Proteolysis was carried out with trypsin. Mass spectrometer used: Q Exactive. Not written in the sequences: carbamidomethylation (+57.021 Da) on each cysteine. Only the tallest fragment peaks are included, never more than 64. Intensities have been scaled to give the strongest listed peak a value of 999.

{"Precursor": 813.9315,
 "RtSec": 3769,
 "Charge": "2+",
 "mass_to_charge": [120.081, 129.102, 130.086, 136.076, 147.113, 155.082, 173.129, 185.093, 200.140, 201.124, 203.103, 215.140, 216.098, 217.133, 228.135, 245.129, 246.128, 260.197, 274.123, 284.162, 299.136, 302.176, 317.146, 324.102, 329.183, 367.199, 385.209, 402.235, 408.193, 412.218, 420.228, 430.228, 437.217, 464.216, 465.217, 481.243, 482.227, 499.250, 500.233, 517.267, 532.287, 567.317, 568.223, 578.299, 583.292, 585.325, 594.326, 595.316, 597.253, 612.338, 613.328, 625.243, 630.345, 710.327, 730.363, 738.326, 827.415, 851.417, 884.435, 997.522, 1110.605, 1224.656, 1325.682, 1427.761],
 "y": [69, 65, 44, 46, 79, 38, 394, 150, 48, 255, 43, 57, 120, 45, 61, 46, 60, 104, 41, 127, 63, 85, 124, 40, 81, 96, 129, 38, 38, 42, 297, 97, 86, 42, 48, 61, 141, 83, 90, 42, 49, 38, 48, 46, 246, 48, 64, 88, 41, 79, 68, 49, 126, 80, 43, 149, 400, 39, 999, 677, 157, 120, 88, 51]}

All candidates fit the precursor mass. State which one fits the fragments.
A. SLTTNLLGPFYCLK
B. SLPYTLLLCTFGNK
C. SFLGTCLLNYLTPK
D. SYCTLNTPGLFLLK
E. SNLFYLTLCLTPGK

Answer: A

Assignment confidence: 0.99
Labelled peaks: {"147.113": "y1", "260.197": "y2", "420.228": "y3", "583.292": "y4", "730.363": "y5", "827.415": "y6", "884.435": "y7", "997.522": "y8", "1110.605": "y9", "1224.656": "y10", "1325.682": "y11", "201.124": "b2", "302.176": "b3", "517.267": "b5", "630.345": "b6", "129.102": "y1-H2O", "130.086": "y1-NH3", "284.162": "b3-H2O", "385.209": "b4-H2O", "499.250": "b5-H2O", "500.233": "b5-NH3", "612.338": "b6-H2O", "613.328": "b6-NH3", "173.129": "a2", "155.082": "internal GP", "185.093": "internal TT-H2O", "200.140": "internal NL-CO", "203.103": "internal TT", "215.140": "internal LT", "216.098": "internal TN", "217.133": "internal PF-CO", "228.135": "internal NL", "245.129": "internal PF", "246.128": "internal CL-CO", "274.123": "internal CL", "299.136": "internal TTN-H2O", "317.146": "internal TTN", "324.102": "internal YC", "329.183": "internal TNL", "408.193": "internal PFY", "430.228": "internal LTTN", "465.217": "internal GPFY", "568.223": "internal PFYC", "120.081": "F immonium", "136.076": "Y immonium"}